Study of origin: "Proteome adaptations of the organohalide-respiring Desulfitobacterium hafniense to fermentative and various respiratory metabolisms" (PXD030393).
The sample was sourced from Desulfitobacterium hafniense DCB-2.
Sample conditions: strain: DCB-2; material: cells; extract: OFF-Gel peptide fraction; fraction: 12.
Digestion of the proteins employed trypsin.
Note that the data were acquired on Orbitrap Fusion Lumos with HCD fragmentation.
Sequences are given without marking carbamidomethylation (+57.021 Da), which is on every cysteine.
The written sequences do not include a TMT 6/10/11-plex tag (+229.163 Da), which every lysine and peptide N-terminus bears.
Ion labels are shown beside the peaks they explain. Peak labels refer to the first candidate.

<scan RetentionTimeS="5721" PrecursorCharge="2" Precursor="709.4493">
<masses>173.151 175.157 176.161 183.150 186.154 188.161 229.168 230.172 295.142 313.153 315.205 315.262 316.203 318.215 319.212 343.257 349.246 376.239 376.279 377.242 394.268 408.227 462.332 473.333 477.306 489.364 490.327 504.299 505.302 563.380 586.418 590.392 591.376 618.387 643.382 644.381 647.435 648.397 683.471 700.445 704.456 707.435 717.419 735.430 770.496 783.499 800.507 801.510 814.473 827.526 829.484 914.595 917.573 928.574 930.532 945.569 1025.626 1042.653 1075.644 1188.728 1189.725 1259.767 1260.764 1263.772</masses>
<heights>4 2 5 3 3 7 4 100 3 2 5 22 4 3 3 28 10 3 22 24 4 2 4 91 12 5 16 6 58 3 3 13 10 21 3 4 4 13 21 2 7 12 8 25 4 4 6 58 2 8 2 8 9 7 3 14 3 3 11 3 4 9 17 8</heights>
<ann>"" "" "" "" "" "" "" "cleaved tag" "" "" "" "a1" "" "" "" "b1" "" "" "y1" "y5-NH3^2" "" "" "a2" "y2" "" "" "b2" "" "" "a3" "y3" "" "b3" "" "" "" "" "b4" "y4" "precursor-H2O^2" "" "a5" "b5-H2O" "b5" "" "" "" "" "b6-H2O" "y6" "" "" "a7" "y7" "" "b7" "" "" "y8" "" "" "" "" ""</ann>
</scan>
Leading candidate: IFTGSPLPK (0.99)
Mass error: +6.6 ppm
Bonds covered: 8 of 8
Species: Desulfitobacterium hafniense
Order taken from the database: none